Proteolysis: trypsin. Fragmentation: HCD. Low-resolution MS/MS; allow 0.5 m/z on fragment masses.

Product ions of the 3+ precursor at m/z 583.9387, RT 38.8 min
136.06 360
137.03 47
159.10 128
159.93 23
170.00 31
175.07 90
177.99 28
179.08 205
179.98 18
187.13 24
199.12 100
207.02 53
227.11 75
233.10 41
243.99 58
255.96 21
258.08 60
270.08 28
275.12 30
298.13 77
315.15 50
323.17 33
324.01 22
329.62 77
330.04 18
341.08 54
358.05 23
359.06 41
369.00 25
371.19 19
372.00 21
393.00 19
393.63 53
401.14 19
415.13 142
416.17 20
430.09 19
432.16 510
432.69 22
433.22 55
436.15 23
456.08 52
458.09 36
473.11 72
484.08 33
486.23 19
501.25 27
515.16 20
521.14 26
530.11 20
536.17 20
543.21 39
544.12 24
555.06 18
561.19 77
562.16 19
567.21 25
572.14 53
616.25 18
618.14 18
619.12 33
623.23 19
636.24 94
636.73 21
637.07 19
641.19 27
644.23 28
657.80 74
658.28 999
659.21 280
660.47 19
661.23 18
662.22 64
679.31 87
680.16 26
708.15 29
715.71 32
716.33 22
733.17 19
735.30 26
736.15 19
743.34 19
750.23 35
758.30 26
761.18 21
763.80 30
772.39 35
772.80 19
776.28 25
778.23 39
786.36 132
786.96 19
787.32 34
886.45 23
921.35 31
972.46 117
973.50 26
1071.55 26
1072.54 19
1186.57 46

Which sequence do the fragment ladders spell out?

Precursor (3+) at m/z 583.9387: neutral mass 1748.794 Da.

The y ladder begins at 19.018 (water plus a proton) and is read from the C-terminus:
y1 175.07: +156.05 = R
y3 432.16: +257.09 = maybe A + W, or C(+57.02) + P, or E + K/Q, or R + T; order not shown
y4 561.19: +129.03 = E
y5 658.28: +97.09 = P
y6 786.36: +128.08 = K/Q
y7 972.46: +186.10 = W
y8 1071.55: +99.09 = V
y9 1186.57: +115.02 = D
Interval from the last y ion to the full peptide (MH+): 563.23 = a gap that this step does not resolve

Starting from a proton (1.007), the b series reads from the N-terminus:
b 207.02: +206.01 = a gap that this step does not resolve
b 436.15: +229.13 = maybe D + N, or K/Q + T; order not shown
b 679.31: +243.16 = maybe D + K/Q, or E + N, or G + W, or R + S; order not shown
b 778.23: +98.92 = V

Across the two ladders, b 436.15 to the complement of y 1186.57: 128.09 = K/Q

Partial sequence: {206.01}{229.13}(K/Q)DVW(K/Q)PE{257.09}R.

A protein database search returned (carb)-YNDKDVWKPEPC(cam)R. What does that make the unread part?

Gap 206.01 -> (carb)-Y (206.069)
Gap 229.13 -> ND (229.070)
Gap 257.09 -> PC(cam) (257.083)
Calculated mass 1748.794 Da; observed 1748.794 Da.

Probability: 0.90
Labelled peaks: 175.07 = y1, 432.16 = y3, 561.19 = y4, 658.28 = y5, 786.36 = y6, 393.63 = y6 2+, 972.46 = y7, 1071.55 = y8, 1186.57 = y9, 657.80 = y10 2+, 772.39 = y12 2+, 207.02 = b1, 436.15 = b3, 679.31 = b5, 778.23 = b6, 415.13 = y3-NH3, 543.21 = y4-H2O, 641.19 = y5-NH3, 662.22 = b5-NH3, 179.08 = a1, 136.06 = imm(Y), 159.10 = imm(W), 416.17 = y3-NH3 iso1, 562.16 = y4 iso1, 659.21 = y5 iso1, 680.16 = b5 iso1, 973.50 = y7 iso1, 1072.54 = y8 iso1